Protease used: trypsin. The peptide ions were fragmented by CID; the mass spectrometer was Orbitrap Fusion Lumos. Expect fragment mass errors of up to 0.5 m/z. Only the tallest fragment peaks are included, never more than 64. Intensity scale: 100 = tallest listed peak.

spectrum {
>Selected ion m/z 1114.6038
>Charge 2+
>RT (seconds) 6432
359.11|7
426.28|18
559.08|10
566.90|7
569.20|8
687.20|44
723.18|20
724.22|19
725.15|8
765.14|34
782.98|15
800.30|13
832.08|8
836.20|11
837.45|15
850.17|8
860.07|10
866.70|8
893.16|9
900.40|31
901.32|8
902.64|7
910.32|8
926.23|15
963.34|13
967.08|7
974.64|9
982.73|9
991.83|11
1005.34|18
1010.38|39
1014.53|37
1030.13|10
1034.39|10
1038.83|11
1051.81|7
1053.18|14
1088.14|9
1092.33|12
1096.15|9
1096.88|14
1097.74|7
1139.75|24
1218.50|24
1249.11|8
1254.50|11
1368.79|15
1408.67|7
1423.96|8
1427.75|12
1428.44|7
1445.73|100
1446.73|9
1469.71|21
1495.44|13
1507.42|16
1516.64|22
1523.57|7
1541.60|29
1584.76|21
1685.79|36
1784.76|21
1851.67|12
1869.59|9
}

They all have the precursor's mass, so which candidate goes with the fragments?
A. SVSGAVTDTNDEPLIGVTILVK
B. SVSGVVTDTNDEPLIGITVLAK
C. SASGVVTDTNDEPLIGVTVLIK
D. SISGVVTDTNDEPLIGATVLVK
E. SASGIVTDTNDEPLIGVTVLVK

Pick D, SISGVVTDTNDEPLIGATVLVK.

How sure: 99%
Fragment ions:
- 359.11: y3
- 559.08: y5
- 687.20: y7
- 800.30: y8
- 1010.38: y10
- 1139.75: y11
- 1254.50: y12
- 1368.79: y13
- 1469.71: y14
- 1584.76: y15
- 1685.79: y16
- 1784.76: y17
- 893.16: y17++
- 1014.53: y20++
- 1218.50: b12
- 1428.44: b14
- 1541.60: b15
- 426.28: b5-H2O
- 1523.57: b15-H2O